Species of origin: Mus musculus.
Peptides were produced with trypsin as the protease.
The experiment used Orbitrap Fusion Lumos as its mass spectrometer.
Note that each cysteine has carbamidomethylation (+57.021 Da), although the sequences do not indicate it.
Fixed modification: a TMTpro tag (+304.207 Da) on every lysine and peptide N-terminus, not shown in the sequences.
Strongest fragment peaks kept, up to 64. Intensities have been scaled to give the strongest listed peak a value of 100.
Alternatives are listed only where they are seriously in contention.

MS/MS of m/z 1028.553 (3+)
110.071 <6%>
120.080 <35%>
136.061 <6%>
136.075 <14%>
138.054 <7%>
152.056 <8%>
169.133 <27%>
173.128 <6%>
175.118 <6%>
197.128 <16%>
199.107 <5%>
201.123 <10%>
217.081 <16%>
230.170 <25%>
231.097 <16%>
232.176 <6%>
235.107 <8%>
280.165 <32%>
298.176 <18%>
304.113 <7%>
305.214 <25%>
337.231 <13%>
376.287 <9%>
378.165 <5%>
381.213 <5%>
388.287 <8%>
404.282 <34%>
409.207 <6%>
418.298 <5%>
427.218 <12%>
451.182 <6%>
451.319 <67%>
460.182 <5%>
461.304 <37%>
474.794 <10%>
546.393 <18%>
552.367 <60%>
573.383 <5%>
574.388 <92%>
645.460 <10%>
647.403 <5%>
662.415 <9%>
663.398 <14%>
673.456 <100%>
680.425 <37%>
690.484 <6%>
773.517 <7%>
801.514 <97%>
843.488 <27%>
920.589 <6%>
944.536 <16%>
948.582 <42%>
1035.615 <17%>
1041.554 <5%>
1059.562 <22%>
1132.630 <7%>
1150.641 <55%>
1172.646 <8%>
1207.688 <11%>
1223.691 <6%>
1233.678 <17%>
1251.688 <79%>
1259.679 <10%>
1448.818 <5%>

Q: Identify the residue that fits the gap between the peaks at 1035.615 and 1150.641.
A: The distance between the peaks is 115.026, which fits the residue mass of aspartate (D), 115.027.

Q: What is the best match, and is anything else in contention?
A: VGLVQFSDTPVTEFSLDTYQTK, probability 0.99

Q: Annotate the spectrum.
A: 673.456: b4 | 801.514: b5 | 574.388: b3 | 1251.688: b9 | 451.319: y1 | 552.367: y2 | 1150.641: b8 | 948.582: b6 | 461.304: b2 | 680.425: y3 | 120.080: imm. F | 404.282: b1 | 280.165: int TPV-H2O | 843.488: y4 | 169.133: int PV-CO | 305.214: intact tag | 1059.562: y6 | 546.393: a3 | 298.176: int TPV | 1035.615: b7 | 1233.678: b9-H2O | 944.536: y5 | 231.097: int TE | 217.081: int DT | 197.128: int PV | 136.075: imm. Y | 663.398: y3-NH3 | 427.218: int PVTE | 645.460: a4 | 201.123: int VT | 1259.679: y8 | 376.287: a1 | 662.415: y3-H2O | 1172.646: y7 | 235.107: int FS | 773.517: a5 | 1132.630: b8-H2O | 304.113: int SDT | 920.589: a6 | 451.182: int FSDT | 1223.691: a9 | 173.128: int VT-CO | 378.165: int TEF | 1041.554: y6-H2O | 199.107: int TP

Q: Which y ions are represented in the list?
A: y1, y2, y3, y4, y5, y6, y7 and y8.